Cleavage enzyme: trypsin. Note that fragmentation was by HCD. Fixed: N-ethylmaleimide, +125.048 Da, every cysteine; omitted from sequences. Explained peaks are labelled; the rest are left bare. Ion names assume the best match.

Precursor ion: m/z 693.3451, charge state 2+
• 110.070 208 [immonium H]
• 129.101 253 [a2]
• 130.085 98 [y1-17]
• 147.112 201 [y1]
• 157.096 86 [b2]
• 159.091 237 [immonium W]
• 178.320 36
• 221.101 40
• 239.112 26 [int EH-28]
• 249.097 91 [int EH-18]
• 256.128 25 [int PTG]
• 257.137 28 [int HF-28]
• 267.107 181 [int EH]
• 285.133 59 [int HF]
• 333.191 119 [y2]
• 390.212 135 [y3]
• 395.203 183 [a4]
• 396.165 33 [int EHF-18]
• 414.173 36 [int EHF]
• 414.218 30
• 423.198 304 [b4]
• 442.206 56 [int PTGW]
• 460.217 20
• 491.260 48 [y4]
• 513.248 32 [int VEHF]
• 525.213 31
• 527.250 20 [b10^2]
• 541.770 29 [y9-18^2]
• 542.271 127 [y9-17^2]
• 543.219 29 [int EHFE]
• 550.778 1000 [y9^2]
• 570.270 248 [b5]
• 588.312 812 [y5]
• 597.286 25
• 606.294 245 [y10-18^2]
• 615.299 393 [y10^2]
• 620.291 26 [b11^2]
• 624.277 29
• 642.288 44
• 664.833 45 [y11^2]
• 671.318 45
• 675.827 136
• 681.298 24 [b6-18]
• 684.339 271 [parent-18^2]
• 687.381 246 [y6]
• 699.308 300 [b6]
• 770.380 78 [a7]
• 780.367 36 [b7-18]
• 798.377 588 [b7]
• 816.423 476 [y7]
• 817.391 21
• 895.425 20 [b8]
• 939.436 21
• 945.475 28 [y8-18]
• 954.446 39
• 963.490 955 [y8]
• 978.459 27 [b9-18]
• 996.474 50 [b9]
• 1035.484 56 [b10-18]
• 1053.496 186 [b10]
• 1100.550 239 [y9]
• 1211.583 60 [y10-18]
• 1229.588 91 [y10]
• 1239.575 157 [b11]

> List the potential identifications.
GVEHFEVPTGWK
Certainty: confident, 99%

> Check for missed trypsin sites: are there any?
No.

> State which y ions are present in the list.
y1, y2, y3, y4, y5, y6, y7, y8, y9, y10 and y11.

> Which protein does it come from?
phosphoglucomutase (alpha-D-glucose-1,6-bisphosphate-dependent) (FGENESH: predicted gene_11.240, A0A0K3CLR6, Rhodotorula toruloides), residues 1561 to 1572; number of other genes with the same peptide: 3.